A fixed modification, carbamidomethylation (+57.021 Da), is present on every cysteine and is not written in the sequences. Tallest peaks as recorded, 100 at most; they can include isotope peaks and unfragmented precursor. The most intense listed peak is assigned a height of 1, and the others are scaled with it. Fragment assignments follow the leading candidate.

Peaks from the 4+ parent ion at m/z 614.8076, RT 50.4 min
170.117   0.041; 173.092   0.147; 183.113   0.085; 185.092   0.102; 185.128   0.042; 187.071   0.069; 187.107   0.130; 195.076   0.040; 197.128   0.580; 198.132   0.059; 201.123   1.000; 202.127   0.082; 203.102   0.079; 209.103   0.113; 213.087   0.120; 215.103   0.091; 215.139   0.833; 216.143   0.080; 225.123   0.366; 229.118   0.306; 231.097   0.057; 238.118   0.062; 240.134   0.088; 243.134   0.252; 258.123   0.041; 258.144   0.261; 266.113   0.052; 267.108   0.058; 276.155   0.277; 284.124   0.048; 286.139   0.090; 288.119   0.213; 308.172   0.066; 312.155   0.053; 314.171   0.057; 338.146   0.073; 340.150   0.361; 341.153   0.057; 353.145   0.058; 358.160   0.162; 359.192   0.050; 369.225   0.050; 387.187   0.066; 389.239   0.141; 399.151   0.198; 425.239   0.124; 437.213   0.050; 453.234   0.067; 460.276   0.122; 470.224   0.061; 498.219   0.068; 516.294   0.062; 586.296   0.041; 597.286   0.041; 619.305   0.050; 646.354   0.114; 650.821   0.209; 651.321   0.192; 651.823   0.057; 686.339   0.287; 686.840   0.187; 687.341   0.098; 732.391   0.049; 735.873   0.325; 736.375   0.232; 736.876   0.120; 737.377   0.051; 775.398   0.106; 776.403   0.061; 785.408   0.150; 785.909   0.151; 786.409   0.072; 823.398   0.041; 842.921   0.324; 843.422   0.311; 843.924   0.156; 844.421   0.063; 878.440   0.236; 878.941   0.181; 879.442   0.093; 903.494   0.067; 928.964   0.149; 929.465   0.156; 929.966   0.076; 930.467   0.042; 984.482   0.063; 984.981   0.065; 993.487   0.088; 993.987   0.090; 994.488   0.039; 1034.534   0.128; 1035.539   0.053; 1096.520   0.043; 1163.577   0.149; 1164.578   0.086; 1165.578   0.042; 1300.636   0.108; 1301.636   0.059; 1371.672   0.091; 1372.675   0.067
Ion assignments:
mz,ion
173.092,internal TA
185.128,internal AI
187.071,internal AD
187.107,internal DV-CO
201.123,internal LD-CO
202.127,internal LD-CO isotope
203.102,internal ET-CO
209.103,internal AH
213.087,internal ET-H2O
215.103,internal DV
215.139,a2
216.143,a2 isotope
225.123,b2-H2O
229.118,internal LD
231.097,internal ET
243.134,b2
258.123,internal WA
258.144,y2-H2O
267.108,internal HE
276.155,y2
286.139,internal ADV
288.119,internal TAD
308.172,internal VAH
314.171,internal DVV
338.146,internal AHE
340.150,b3-H2O
341.153,b3-H2O isotope
358.160,b3
387.187,internal TADV
389.239,y3
437.213,internal VAHE
453.234,b4-H2O
460.276,y4
646.354,y5
650.821,y10 2+
651.321,y10 2+ isotope
651.823,y10 2+ 2nd isotope
686.339,y11 2+
686.840,y11 2+ isotope
687.341,y11 2+ 2nd isotope
735.873,y12 2+
736.375,y12 2+ isotope
736.876,y12 2+ 2nd isotope
737.377,y12 2+ 3rd isotope
775.398,y6
776.403,y6 isotope
785.408,y13 2+
785.909,y13 2+ isotope
786.409,y13 2+ 2nd isotope
842.921,y14 2+
843.422,y14 2+ isotope
843.924,y14 2+ 2nd isotope
844.421,y14 2+ 3rd isotope
878.440,y15 2+
878.941,y15 2+ isotope
879.442,y15 2+ 2nd isotope
903.494,y7
928.964,y16 2+
929.465,y16 2+ isotope
929.966,y16 2+ 2nd isotope
930.467,y16 2+ 3rd isotope
984.482,y17-H2O 2+
984.981,y17-H2O 2+ isotope
993.487,y17 2+
993.987,y17 2+ isotope
994.488,y17 2+ 2nd isotope
1034.534,y8
1035.539,y8 isotope
1163.577,y9
1164.578,y9 isotope
1165.578,y9 2nd isotope
1300.636,y10
1301.636,y10 isotope
1371.672,y11
1372.675,y11 isotope
Peptide: ELDLETADVVAHEMKEWAIEK
Estimated confidence: 99%
Modifications: none
Chemical formula: C108H170N26O37S
Theoretical neutral mass: 2455.1941 Da
Mass error: +2.9 ppm
Matched intensity: 84%
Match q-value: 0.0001
From protein: Glutamate--ammonia ligase, catalytic domain protein (glnA, C7G5D7)

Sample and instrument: The sample was sourced from Roseburia intestinalis L1-82. Conditions of this sample: strain: L1-82; genome: PRJNA30005; medium: YCFA with 0.5% glucose; time: mid-exponential phase. The protease used was trypsin. Spectra from Q Exactive, fragmentation method HCD.